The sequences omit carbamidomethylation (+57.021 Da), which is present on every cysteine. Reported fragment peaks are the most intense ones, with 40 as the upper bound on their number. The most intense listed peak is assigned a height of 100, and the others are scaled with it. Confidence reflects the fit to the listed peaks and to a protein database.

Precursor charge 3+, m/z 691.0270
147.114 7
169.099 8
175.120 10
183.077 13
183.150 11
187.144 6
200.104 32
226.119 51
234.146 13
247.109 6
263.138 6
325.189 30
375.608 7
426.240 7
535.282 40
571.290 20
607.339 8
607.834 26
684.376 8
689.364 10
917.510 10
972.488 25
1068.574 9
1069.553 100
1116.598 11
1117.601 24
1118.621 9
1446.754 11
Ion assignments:
y1 147.11
y2 234.15
y8 972.49
y9 1069.55
y9^2+ 535.28
y12 1446.75
b2 200.10
b2-NH3 183.08
internal-PQ 226.12
internal-PQV 325.19
internal-TPQV 426.24
Putative IDs:
1) AQTPQVYTIPPPREQMSK (confidence 90%)
Theoretical neutral mass: 2070.0568 Da
Precursor error: +1.1 ppm
Intensity explained: 64%
Observed mass: 2070.059 Da
Residues whose order the peaks leave open: A1-Q2, T3-V6, Y7-I9, P11-M16

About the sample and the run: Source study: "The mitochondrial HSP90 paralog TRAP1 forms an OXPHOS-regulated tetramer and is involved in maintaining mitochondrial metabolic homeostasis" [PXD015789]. Sampled organism(s): Homo sapiens. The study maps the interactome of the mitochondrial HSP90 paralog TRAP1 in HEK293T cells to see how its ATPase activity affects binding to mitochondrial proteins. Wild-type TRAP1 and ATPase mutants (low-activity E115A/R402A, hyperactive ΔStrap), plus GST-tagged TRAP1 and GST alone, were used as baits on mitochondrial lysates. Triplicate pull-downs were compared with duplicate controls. Recorded for this sample: strain: HEK293T; material: mitochondrial lysate pull-down; treatment: bait: TRAP1 ΔStrap (hyperactive ATPase). Peptides were generated by digestion with trypsin. Acquisition details: instrument Q Exactive, fragmentation HCD.